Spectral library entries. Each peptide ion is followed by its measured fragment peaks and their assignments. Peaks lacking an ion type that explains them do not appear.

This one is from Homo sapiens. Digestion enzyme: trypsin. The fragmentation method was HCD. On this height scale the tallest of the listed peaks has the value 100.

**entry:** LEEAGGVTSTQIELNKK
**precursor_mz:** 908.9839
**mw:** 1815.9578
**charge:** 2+
Product m/z	rel. int.	assignment
102.0550	9	E immonium
129.1021	41	y1-H2O
130.0862	10	y1-NH3
147.1124	18	y1
215.1385	55	a2
243.1334	99	b2
243.1445	8	int NK
259.0917	12	int EE
275.2067	16	y2
285.1546	8	int AGGV
312.1186	7	int EEA-H2O
330.1287	14	int EEA
372.1755	53	b3
389.2498	30	y3
443.2127	25	b4
500.2353	9	b5
502.3337	43	y4
529.2609	8	a6
557.2537	17	b6
628.3295	18	a7
631.3763	36	y5
656.3237	25	b7
659.3707	10	y12++
687.8812	25	y13++
723.4004	35	y14++
744.4594	19	y6
757.3715	12	b8
778.9156	13	y15-H2O++
787.9211	57	y15++
852.4446	14	y16++
872.5226	8	y7
899.9794	17	p-H2O++
900.4787	27	p-NH3++
973.5681	21	y8
1060.5974	38	y9
1161.6450	100	y10
1260.7118	16	y11
1317.7357	23	y12
1374.7573	47	y13
1445.7906	20	y14
1574.8344	11	y15
Certainty: 99%

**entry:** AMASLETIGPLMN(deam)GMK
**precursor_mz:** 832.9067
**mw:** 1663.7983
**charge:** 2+
Product m/z	rel. int.	assignment
102.0555	62	E immonium
104.0531	43	M immonium
129.1028	66	y1-H2O
130.0866	49	y1-NH3
147.1131	63	y1
175.0901	62	a2
203.0849	50	b2
268.1655	13	int IGP
274.1215	24	b3
335.1751	55	y3
343.1422	26	b4-H2O
361.1535	9	b4
433.1752	10	y4-NH3
450.2027	100	y4
581.2429	36	y5
791.3774	40	y7
848.4022	89	y8
Certainty: 99%